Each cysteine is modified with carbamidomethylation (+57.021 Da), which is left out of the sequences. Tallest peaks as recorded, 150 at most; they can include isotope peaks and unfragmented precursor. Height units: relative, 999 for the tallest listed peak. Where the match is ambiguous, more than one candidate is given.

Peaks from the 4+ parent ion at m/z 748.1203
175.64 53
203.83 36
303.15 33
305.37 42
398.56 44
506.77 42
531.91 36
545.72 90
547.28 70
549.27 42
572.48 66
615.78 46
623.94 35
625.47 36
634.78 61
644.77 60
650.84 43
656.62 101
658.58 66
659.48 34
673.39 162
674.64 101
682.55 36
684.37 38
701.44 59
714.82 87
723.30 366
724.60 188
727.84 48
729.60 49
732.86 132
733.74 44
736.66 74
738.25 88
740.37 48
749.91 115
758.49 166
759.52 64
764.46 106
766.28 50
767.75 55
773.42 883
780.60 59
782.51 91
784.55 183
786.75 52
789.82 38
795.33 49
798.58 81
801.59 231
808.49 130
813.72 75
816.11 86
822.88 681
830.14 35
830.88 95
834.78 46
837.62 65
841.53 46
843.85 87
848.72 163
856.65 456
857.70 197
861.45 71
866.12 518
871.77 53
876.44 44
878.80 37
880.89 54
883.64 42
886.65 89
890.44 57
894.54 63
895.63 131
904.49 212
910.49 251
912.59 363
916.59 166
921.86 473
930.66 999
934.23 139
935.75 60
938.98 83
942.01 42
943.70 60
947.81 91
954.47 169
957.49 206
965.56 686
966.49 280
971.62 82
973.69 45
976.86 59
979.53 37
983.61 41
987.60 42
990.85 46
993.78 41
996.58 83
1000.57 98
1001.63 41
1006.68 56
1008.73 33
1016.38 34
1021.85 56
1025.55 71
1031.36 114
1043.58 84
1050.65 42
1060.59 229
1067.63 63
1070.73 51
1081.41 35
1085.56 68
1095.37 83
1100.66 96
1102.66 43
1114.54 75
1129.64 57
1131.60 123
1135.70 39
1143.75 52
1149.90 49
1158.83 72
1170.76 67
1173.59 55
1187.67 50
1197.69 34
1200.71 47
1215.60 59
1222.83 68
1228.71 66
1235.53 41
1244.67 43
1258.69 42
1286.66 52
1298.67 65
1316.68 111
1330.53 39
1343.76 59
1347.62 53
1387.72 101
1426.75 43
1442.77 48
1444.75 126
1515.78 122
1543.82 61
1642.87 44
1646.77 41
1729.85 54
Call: TVTIKTIETRDGEVVSEAMQQQHEM[Oxidation]L - very high, 98%
PTMs: oxidation on M25
Molecular formula: C124H209N35O46S2
Theoretical neutral mass: 2988.4532 Da
Error: -0.4 ppm
Intensity explained: 27%
Backbone bonds with an ion: 13 of 25
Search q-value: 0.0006
Organism: Pogona vitticeps
Observed mass: 2988.452 Da
Stretches of unproven order: T1-E8, G12-E13, S16-E17, H23-L26
Matched peaks: y5 = 673.39 | y11^2 = 674.64 | b13^2 = 723.30 | y13^2 or b21^3 = 773.42 | y6 = 801.59 | b22^3 = 816.11 | b16-H2O^2 = 856.65 | b8 = 886.65 | y7-NH3 = 912.59 | b18^2 = 965.56 | b9 = 987.60 | b19^2 = 1031.36 | y8-NH3 or y18-H2O^2 = 1043.58 | y8 = 1060.59 | b20^2 = 1095.37 | y9 = 1131.60 | b10 = 1143.75 | b11 = 1258.69 | b13 or y25^2 = 1444.75 | b14 = 1543.82 | b15 = 1642.87

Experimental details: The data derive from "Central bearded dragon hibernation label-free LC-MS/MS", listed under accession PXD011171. Organism of origin: Pogona vitticeps. Proteins were proteolysed with trypsin. Instrument | Orbitrap Fusion Lumos. Expect fragment mass errors of up to 0.5 m/z.